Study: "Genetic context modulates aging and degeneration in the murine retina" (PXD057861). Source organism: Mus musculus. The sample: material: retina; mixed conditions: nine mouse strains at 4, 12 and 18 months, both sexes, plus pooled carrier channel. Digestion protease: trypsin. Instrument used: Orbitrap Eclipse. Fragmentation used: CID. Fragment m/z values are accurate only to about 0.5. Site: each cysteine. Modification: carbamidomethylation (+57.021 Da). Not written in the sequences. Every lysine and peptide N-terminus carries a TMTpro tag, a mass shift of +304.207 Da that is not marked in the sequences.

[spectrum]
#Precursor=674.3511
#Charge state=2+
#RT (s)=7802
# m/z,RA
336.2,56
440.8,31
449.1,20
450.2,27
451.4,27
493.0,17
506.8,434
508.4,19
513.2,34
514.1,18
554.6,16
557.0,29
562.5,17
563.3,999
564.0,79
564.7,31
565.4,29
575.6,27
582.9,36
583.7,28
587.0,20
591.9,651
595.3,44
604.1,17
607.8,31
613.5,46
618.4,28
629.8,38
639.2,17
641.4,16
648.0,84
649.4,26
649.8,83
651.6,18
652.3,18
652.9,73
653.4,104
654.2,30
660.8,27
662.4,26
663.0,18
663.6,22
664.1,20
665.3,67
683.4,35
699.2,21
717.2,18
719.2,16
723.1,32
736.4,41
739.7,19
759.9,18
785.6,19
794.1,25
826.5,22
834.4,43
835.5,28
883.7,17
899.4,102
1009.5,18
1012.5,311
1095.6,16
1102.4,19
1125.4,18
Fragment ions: 1012.5 -> b6; 899.4 -> b5; 336.2 -> y3; 736.4 -> y7; 683.4 -> b3
Suggested sequence: CFASEIIGF [highly likely]
Precursor error: +0.8 ppm; Intensity explained: 13%; Cleavages seen: 4 of 8; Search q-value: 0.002; Protein: Glomulin (Glmn, Q8BZM1); Position in protein: 238-246; Order not shown by the fragments: C1-F2, S4-E5, I7-F9